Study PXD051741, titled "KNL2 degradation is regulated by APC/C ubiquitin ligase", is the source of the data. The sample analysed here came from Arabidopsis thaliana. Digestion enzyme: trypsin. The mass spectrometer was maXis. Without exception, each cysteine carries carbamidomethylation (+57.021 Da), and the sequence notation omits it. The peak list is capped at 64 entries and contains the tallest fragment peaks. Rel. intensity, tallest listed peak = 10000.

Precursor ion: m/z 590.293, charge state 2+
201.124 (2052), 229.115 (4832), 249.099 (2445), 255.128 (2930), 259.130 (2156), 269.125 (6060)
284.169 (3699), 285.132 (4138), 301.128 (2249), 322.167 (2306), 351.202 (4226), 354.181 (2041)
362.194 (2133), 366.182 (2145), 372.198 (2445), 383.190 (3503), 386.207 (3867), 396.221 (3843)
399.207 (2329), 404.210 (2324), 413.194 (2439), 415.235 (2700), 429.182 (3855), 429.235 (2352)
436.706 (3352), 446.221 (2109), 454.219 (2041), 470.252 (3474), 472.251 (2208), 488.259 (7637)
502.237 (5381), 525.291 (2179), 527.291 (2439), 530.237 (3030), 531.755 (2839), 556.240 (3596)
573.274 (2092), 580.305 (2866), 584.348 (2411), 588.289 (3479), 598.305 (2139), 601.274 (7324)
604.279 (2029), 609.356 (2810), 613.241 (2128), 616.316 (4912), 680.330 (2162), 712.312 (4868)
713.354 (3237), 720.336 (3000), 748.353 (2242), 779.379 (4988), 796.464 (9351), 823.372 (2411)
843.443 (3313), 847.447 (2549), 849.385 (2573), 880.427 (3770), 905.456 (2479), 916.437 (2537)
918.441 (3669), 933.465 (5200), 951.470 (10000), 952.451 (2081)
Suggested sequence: VEATYQHFGK
Match confidence: 0.99
Lower-ranked matches: -
Modified residues: none | Chemical formula: C54H78N14O16 | Monoisotopic mass: 1178.5720 Da | Matched intensity: 29% | Cleavages seen: 6 of 9 | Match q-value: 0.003 | Protein: 2,4-dienoyl-CoA reductase [(3E)-enoyl-CoA-producing] (AXX17_At3g12850, A0A178V7H2) | Residues: 80-89 | Protein's organism: Arabidopsis thaliana | Observed mass: 1178.571 Da | Cleavage: one end was not made by the enzyme | Stretches of unproven order: V1-E2, F8-K10
Peak labels:
  951.470 y8
  488.259 y4
  933.465 y8-H2O
  779.379 y6
  616.316 y5
  229.115 b2
  351.202 y3
  880.427 y7
  383.190 b4-H2O
  470.252 y4-H2O
  530.237 int(TYQH)
  531.755 y9-H2O^2
  413.194 int(QHF)
  201.124 a2